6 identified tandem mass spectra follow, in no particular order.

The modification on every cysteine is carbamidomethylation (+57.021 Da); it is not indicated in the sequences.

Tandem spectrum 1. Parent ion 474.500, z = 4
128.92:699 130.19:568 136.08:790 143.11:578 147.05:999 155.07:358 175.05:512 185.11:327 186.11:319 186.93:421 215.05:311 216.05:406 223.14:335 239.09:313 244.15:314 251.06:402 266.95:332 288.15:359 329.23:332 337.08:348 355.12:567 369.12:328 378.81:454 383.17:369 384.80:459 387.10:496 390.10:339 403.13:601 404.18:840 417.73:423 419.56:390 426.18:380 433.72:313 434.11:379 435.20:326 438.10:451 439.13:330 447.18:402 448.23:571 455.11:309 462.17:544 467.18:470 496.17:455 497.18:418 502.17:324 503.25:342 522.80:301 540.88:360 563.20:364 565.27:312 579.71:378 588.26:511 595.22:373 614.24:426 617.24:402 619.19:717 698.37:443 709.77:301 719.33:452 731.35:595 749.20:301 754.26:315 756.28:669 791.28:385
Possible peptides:
- AASTGHLVMGTLHTNSAVK (confidence 99%)
Bonds covered: 7 of 18
Order taken from the database: S3-G5, H6-V8, M9-L12, T14-N15, S16-V18
Annotation: 143.11: b2, 147.05: y1, 404.18: y4, 579.71: y11^2, 619.19: y6, 754.26: y14^2, 756.28: y7

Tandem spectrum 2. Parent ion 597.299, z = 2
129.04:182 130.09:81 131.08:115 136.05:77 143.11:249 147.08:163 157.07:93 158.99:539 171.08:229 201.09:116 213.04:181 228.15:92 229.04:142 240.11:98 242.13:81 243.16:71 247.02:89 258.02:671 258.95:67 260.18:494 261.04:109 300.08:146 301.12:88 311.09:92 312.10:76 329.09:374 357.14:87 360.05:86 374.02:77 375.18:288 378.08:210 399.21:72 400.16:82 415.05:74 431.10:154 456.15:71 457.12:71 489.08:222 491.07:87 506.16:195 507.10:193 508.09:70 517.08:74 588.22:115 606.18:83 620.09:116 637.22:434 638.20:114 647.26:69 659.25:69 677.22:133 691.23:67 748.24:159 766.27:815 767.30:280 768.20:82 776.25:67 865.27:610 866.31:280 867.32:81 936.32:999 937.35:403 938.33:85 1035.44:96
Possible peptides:
- TGVAVEMMDLK (confidence 99%)
Bonds covered: 9 of 10
Order taken from the database: T1-G2
Annotation: 129.04: y1-H2O, 131.08: a2, 147.08: y1, 158.99: b2, 240.11: b3-H2O, 242.13: y2-H2O, 258.02: b3, 260.18: y2, 311.09: b4-H2O, 329.09: b4, 357.14: y3-H2O, 375.18: y3, 400.16: a5, 506.16: y4, 588.22: parent-H2O^2, 637.22: y5, 638.20: y5 iso1, 748.24: y6-H2O, 766.27: y6, 767.30: y6 iso1, 865.27: y7, 866.31: y7 iso1, 936.32: y8, 937.35: y8 iso1, 1035.44: y9

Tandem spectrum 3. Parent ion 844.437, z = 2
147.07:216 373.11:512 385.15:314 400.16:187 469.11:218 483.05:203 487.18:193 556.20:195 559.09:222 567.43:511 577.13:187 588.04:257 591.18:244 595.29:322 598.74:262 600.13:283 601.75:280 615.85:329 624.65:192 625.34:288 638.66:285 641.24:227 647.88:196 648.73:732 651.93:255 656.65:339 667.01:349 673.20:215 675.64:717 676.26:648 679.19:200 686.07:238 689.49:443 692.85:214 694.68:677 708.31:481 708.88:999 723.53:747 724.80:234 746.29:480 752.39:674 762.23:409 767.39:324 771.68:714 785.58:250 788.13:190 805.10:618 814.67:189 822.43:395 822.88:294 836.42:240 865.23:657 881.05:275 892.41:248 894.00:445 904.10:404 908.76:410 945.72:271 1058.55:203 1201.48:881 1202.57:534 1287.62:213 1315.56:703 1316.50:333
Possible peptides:
- REVPILNTYDNPEK (confidence 99%)
Bonds covered: 7 of 13
Order taken from the database: R1-V3, P4-I5, T8-D10, P12-E13
Annotation: 147.07: y1, 373.11: y3, 385.15: b3, 469.11: y4-H2O, 487.18: y4, 577.13: b5-H2O, 595.29: b5, 692.85: y12-H2O^2, 708.31: b6, 822.43: b7, 1058.55: a9, 1201.48: b10, 1202.57: b10 iso1, 1287.62: a11, 1315.56: b11, 1316.50: b11 iso1

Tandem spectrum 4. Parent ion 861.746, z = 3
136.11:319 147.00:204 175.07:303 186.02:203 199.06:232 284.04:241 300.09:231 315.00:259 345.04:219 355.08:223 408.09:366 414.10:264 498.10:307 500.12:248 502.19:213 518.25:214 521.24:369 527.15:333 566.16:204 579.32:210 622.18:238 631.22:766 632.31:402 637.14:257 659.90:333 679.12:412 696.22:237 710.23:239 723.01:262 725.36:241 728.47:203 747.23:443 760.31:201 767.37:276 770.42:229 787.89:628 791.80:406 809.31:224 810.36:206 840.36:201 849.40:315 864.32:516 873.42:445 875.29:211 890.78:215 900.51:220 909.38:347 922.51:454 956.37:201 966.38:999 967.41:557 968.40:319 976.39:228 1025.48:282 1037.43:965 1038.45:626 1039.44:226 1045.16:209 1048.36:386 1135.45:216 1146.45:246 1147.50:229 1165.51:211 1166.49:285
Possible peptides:
- GAGEVLLTSMDADGTQAGYDLELTR (confidence 90%)
Bonds covered: 11 of 24
Order taken from the database: G1-G3, L7-T15, Y19-D20, E22-T24
Annotation: 136.11: Y immonium, 175.07: y1, 186.02: b3, 315.00: b4, 414.10: b5, 500.12: y4-H2O, 518.25: y4, 527.15: b6, 631.22: y5, 632.31: y5 iso1, 710.23: b15^2, 809.31: b17^2, 909.38: y7, 966.38: y8, 967.41: y8 iso1, 1037.43: y9, 1038.45: y9 iso1, 1135.45: y21^2, 1165.51: y10

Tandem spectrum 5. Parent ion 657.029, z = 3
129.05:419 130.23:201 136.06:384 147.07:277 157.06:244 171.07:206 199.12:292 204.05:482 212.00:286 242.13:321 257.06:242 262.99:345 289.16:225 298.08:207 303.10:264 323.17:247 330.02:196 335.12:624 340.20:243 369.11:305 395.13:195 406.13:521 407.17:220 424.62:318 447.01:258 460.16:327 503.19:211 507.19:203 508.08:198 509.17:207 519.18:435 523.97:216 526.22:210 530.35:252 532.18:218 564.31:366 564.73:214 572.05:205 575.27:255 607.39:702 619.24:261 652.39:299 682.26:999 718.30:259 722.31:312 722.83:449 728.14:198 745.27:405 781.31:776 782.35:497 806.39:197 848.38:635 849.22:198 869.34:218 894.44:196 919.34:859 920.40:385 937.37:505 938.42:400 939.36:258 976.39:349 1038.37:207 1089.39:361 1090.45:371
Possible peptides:
- LQFHPPQALGVVYIAMGK (confidence 99%)
Bonds covered: 14 of 17
Order taken from the database: F3-H4, P5-Q7
Annotation: 129.05: y1-H2O, 136.06: Y immonium, 147.07: y1, 204.05: y2, 242.13: b2, 335.12: y3, 406.13: y4, 424.62: b7^2, 460.16: b8^2, 509.17: b4-NH3, 519.18: y5, 526.22: b4, 619.24: y17^3, 682.26: y6, 722.83: y14^2, 781.31: y7, 848.38: b7, 849.22: b7 iso1, 919.34: b8, 920.40: b8 iso1, 937.37: y9, 1089.39: b10

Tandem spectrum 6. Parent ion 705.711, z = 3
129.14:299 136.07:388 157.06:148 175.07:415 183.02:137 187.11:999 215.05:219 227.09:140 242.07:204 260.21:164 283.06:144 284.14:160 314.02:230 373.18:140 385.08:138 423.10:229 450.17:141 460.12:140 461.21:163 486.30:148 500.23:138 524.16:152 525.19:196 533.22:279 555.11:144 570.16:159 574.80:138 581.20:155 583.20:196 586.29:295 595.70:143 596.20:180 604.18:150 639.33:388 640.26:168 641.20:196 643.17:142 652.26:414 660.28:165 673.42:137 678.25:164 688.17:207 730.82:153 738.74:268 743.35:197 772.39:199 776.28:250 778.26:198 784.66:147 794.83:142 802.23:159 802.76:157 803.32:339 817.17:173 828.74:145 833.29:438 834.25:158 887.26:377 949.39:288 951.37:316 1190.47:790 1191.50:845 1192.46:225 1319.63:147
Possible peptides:
- TIGQQLGVKPFLGNEATADR (confidence 90%)
Bonds covered: 9 of 19
Order taken from the database: T1-I2, G3-Q5, G7-V8, P10-L12, N14-E15, A16-D19
Annotation: 157.06: y1-H2O, 175.07: y1, 187.11: a2, 215.05: b2, 500.23: a5, 533.22: y5, 596.20: y11^2, 641.20: b6, 660.28: y12^2, 776.28: y7, 794.83: y15^2, 833.29: y8, 834.25: y8 iso1, 951.37: y18^2, 1190.47: y11

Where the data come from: Sample: Trichodesmium erythraeum IMS101. Digested with trypsin. Instrument used: Orbitrap Fusion. Fragment m/z values are accurate only to about 0.5.